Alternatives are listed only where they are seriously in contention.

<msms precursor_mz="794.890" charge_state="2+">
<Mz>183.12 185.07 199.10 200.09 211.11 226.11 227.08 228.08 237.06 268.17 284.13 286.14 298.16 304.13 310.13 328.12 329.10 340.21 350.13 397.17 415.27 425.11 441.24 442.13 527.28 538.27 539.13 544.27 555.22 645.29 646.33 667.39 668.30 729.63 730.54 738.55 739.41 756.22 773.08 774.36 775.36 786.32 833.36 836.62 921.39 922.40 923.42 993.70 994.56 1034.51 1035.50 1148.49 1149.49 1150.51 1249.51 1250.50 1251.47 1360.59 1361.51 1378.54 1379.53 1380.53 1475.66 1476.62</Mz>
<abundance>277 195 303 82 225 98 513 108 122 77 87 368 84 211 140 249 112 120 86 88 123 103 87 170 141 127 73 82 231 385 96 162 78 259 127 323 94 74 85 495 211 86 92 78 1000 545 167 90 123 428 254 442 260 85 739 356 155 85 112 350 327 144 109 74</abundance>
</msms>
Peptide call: LPETNLFETEETR[Label:13C(6)15N(4)]
Est. probability: 99%
Mods: a heavy SILAC label on R13 | Chemical formula: C62[13C]6H107N13[15N]4O26 | Monoisotopic mass: 1587.7656 Da | Share of listed intensity explained: 67% | Cleavages seen: 12 of 12 | From protein: Lysine--tRNA ligase (KARS1, Q15046) | Organism: Homo sapiens | Neutral mass: 1587.765 Da | Residues whose order the peaks leave open: none
Explained peaks:
185.07  y1
286.14  y2
415.27  y3
544.27  y4
645.29  y5
774.36  y6
921.39  y7
1034.51  y8
1148.49  y9
1249.51  y10
1378.54  y11
1475.66  y12
738.55  y12^2
211.11  b2
340.21  b3
441.24  b4
555.22  b5
668.30  b6
268.17  y2-18
397.17  y3-18
756.22  y6-18
1360.59  y11-18
538.27  b5-17
183.12  a2
527.28  a5
646.33  y5 isotope
775.36  y6 isotope
922.40  y7 isotope
1035.50  y8 isotope
1149.49  y9 isotope
1250.50  y10 isotope
1379.53  y11 isotope
1476.62  y12 isotope

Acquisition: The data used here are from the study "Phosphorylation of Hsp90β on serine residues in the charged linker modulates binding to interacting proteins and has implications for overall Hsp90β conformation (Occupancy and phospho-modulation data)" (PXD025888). Origin (species): Homo sapiens. Measured on Orbitrap Fusion. Expect fragment mass errors of up to 0.5 m/z.